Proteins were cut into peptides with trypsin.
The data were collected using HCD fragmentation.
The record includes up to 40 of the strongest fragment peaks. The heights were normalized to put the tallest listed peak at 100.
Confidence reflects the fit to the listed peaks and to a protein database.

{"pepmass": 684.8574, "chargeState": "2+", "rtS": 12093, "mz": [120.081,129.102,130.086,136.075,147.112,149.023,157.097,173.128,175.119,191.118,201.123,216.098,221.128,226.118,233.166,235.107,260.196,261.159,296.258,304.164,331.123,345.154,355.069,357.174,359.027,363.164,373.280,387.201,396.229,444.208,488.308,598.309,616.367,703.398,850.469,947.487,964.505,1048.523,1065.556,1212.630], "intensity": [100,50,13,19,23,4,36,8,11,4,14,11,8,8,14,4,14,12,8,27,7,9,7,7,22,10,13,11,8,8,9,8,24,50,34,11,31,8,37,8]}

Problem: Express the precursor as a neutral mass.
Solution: Using (m/z − 1.00728) × 2, the mass is 1367.700 Da.

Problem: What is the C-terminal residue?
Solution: K = lysine.

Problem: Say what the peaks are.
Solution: {"120.081": "immonium F", "129.102": "a1", "130.086": "y1-NH3", "147.112": "y1", "157.097": "b1", "216.098": "TN internal", "235.107": "FS internal", "260.196": "y2", "304.164": "b2", "331.123": "SGAD internal", "345.154": "FTN-H2O internal", "357.174": "GADL internal", "363.164": "FTN internal", "373.280": "y3", "387.201": "b3-H2O", "488.308": "y4", "616.367": "y6", "703.398": "y7", "850.469": "y8", "947.487": "y9-NH3", "964.505": "y9", "1048.523": "y10-NH3", "1065.556": "y10", "1212.630": "y11"}

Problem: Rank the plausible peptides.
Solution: [Carbamyl]-LFTNFSGADLLK
Match confidence: 99%

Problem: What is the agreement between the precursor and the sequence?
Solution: That is an error of -6.0 ppm, since the calculated m/z is 684.8615.

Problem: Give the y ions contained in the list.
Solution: y1, y2, y3, y4, y6, y7, y8, y9, y10 and y11.

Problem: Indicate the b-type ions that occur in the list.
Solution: b1 and b2.